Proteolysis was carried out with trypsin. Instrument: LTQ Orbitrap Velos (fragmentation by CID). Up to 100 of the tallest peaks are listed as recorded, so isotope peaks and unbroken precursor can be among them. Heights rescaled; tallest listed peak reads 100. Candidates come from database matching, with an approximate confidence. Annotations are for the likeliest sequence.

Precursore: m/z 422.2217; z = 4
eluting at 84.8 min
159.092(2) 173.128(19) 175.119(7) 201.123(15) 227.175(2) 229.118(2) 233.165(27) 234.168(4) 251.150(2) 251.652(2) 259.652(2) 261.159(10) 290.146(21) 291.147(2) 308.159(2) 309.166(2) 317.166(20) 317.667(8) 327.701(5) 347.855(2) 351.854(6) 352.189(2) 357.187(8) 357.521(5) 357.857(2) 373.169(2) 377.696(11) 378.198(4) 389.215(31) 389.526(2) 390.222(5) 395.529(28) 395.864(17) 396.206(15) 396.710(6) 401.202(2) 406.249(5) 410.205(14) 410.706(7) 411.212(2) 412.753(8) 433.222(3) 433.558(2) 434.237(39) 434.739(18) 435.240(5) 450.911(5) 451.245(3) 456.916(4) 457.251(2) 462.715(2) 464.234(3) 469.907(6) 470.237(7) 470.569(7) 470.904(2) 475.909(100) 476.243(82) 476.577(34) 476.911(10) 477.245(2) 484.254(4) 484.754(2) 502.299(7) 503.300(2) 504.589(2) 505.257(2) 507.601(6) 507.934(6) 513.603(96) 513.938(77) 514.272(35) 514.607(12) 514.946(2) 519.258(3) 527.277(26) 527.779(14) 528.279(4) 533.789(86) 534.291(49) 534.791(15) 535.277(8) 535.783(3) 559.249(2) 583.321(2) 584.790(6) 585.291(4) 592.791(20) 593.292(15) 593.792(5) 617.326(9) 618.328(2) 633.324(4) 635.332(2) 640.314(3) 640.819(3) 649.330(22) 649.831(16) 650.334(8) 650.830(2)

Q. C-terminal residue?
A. Arginine (R).

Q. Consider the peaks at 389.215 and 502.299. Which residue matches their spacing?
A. A difference of 113.084 is observed; it matches leucine or isoleucine (L/I), residue mass 113.084.

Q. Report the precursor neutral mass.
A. Mass (neutral) 1684.858 Da, computed as (m/z − 1.00728) × 4.

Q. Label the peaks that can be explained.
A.
  159.092 imm. W
  175.119 y1
  201.123 internal DL-CO
  229.118 internal DL
  233.165 a2
  234.168 a2 13C
  251.150 internal IH
  259.652 b4++
  261.159 b2
  290.146 y2
  291.147 y2 13C
  308.159 b5-H2O++
  317.166 b5++
  317.667 b5++ 13C
  351.854 y8+++
  352.189 y8+++ 13C
  357.187 b8+++
  357.521 b8+++ 13C
  357.857 b8+++ 13C2
  373.169 internal KED
  377.696 y6++
  378.198 y6++ 13C
  389.215 y3
  390.222 y3 13C
  395.529 b9+++
  395.864 b9+++ 13C
  401.202 b6-H2O++
  410.205 b6++
  410.706 b6++ 13C
  433.222 b10+++
  433.558 b10+++ 13C
  434.237 y7++
  434.739 y7++ 13C
  435.240 y7++ 13C2
  475.909 y11+++
  476.243 y11+++ 13C
  476.577 y11+++ 13C2
  476.911 y11+++ 13C3
  502.299 y4
  503.300 y4 13C
  504.589 b12+++
  513.603 y12+++
  513.938 y12+++ 13C
  514.272 y12+++ 13C2
  514.607 y12+++ 13C3
  527.277 y8++
  527.779 y8++ 13C
  528.279 y8++ 13C2
  535.277 b8++
  535.783 b8++ 13C
  559.249 internal KEDW
  584.790 y9++
  585.291 y9++ 13C
  592.791 b9++
  593.292 b9++ 13C
  593.792 b9++ 13C2
  617.326 y5
  618.328 y5 13C
  633.324 b5
  649.330 b10++
  649.831 b10++ 13C
  650.334 b10++ 13C2
  650.830 b10++ 13C3

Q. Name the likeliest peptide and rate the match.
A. FLKEDWIHDLVDR (confidence 99%)

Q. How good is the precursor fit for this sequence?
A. Theoretical m/z 422.2216; mass error +0.2 ppm.

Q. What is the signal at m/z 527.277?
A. m/z 527.277 represents y8++, namely the last 8 residues (WIHDLVDR), charge 2+.

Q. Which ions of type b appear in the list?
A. b2, b4, b5, b6, b8, b9, b10 and b12.

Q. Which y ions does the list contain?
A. y1, y2, y3, y4, y5, y6, y7, y8, y9, y11 and y12.